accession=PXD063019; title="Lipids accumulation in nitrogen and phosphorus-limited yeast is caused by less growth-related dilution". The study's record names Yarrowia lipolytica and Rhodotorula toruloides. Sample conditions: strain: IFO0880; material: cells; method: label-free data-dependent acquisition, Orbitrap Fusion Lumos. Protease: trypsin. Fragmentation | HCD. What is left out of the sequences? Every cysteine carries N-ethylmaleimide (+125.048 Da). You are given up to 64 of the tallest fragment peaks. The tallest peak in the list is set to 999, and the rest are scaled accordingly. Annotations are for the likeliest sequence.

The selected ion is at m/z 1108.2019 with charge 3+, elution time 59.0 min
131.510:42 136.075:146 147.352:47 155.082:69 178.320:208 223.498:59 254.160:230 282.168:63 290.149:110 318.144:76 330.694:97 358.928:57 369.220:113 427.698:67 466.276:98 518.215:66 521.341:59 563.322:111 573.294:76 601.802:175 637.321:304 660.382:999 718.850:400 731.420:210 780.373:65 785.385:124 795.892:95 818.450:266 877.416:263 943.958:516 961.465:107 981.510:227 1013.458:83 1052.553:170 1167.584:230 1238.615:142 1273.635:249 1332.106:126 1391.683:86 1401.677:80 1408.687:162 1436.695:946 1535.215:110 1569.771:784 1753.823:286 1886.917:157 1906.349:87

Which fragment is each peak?
369.220 y3 | 466.276 y4 | 563.322 y5 | 282.168 y5(2+) | 660.382 y6 | 330.694 y6(2+) | 731.420 y7 | 818.450 y8 | 981.510 y9 | 1052.553 y10 | 1167.584 y11 | 1238.615 y12 | 1401.677 y13 | 1569.771 y15 | 785.385 y15(2+) | 1886.917 y18 | 943.958 y18(2+) | 1535.215 y30(2+) | 254.160 b2 | 573.294 b11(2+) | 601.802 b12(2+) | 1273.635 b13 | 637.321 b13(2+) | 1436.695 b14 | 718.850 b14(2+) | 795.892 b16(2+) | 1753.823 b17 | 877.416 b17(2+) | 961.465 b19(2+) | 1332.106 b26(2+) | 155.082 PG internal | 318.144 YPG internal | 136.075 imm. Y

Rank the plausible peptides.
RPPPPPGPEGYGAYPGYPAYADAYSAPPPPPR (secure)

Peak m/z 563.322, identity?
What appears at m/z 563.322 is y5, namely the last 5 residues (PPPPR), charge 1+.

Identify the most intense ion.
The ion observed at m/z 660.382 is y6. It represents the last 6 residues (PPPPPR), charge 1+.

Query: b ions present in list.
b2, b11, b12, b13, b14, b16, b17, b19 and b26.